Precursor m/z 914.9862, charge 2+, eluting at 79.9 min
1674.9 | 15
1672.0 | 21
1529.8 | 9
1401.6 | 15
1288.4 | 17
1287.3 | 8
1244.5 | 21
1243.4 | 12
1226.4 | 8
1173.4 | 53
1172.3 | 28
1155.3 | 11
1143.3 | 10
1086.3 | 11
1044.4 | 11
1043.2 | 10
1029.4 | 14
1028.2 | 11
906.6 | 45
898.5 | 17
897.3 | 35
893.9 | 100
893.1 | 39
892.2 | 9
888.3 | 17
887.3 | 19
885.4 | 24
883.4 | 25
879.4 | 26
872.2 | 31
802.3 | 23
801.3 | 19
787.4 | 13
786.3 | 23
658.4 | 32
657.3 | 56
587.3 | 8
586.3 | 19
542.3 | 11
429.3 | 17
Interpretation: [TMT6plex]-AQLDEELGGTPVQSR
ID confidence: 75%
Next best: other (prob. 25%)
Peak labels:
| m/z | ion |
|---|---|
| 586.3 | y5 |
| 801.3 | y8 |
| 1172.3 | y11 |
| 1287.3 | y12 |
| 429.3 | b2 |
| 542.3 | b3 |
| 657.3 | b4 |
| 786.3 | b5 |
| 1243.4 | b10 |
| 897.3 | b6-H2O |
| 887.3 | a6 |
| 587.3 | y5 M+1 |
| 787.4 | b5 M+1 |

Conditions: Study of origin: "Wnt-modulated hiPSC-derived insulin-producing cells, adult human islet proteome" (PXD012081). This sample is of Homo sapiens origin. The digest was prepared with trypsin. Fragmentation by CID; spectra measured on Orbitrap Fusion. Fragment m/z values are accurate only to about 0.5.